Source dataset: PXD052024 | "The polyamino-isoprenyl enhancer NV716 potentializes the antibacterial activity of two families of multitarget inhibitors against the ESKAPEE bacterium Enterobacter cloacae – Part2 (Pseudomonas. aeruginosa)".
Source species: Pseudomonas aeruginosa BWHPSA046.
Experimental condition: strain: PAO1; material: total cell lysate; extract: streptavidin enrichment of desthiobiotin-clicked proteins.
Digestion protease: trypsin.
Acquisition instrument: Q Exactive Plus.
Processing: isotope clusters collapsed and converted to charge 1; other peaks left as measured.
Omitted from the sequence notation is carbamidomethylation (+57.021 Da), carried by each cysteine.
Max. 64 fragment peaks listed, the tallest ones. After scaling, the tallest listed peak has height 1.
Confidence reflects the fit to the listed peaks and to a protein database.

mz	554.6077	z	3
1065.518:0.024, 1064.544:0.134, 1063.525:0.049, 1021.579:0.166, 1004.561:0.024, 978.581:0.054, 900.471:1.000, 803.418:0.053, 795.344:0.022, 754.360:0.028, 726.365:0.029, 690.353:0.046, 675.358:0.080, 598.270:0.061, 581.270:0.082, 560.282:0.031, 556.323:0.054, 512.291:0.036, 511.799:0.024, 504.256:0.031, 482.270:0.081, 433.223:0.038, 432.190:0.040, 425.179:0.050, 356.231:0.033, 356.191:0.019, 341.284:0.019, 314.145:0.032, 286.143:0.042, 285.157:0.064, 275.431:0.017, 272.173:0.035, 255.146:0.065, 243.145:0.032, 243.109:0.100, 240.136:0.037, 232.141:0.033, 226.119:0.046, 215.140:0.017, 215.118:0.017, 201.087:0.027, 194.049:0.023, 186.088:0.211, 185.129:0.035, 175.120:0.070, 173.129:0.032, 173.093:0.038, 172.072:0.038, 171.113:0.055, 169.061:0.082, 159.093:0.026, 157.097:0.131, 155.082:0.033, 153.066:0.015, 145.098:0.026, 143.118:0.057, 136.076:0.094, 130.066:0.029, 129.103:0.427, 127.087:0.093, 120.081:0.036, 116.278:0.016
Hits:
- GVEAGNAYPQYSIHR [0.99]
Theoretical neutral mass: 1660.7958 Da
Precursor error: +3.3 ppm
Backbone bonds with an ion: 8 of 14
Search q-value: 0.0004
Source protein: 5-methylphenazine-1-carboxylate 1-monooxygenase (phzS, Q9HWG9)
Residues: 92-106
Labelled peaks: 175.120: y1 | 512.291: y4 | 675.358: y5 | 803.418: y6 | 900.471: y7 | 1063.525: y8 | 157.097: b2 | 286.143: b3 | 581.270: b7-H2O | 129.103: a2 | 172.072: GN internal | 173.093: EA-CO internal | 186.088: NA internal | 201.087: EA internal | 226.119: PQ internal | 243.109: AGN internal | 314.145: AGNA internal | 136.076: imm. Y